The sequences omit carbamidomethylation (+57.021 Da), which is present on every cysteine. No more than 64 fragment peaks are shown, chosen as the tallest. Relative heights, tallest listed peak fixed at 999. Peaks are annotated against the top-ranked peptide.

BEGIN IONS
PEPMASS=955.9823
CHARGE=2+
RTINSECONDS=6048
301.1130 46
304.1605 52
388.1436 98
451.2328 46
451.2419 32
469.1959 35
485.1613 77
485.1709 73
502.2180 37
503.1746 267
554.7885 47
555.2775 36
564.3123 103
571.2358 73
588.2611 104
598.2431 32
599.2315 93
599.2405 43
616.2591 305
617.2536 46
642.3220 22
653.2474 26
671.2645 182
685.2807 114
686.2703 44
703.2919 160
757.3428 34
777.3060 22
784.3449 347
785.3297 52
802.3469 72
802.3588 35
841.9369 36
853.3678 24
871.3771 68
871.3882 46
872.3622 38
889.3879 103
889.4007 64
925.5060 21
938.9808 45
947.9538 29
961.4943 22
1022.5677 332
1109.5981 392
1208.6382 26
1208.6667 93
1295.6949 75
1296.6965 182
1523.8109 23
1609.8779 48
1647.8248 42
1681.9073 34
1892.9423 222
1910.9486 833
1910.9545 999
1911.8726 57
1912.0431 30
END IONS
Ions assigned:
precursor 1910.95
y9 1109.60
b8-18 784.34
y8 1022.57
b6 616.26
b5 503.17
b7 703.29
b7-18 685.28
a6 588.26
y4 564.31
b9 889.39
b4 388.14
b6-17 599.23
y10 1208.67
b5-18 485.16
y11 1295.69
b9-18 871.38
y2 304.16
b8-17 785.33
b3 301.11
y3 451.23
b7-17 686.27
b9-17 872.36
b8 802.36
y15 1681.91
b6-18 598.24
y13 1523.81
y7 925.51
Peptide matches:
  NDASDISVSPFTLLFER, almost certain, 99%
Modifications: none; Formula: C85H131N21O29; Intensity explained: 60%; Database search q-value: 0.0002; Order not fixed by the main ion series: N1-D2, F11-L13, E16-R17

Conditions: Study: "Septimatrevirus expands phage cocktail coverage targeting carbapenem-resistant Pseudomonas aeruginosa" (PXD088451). The proteins were cleaved with trypsin. Acquired on timsTOF HT.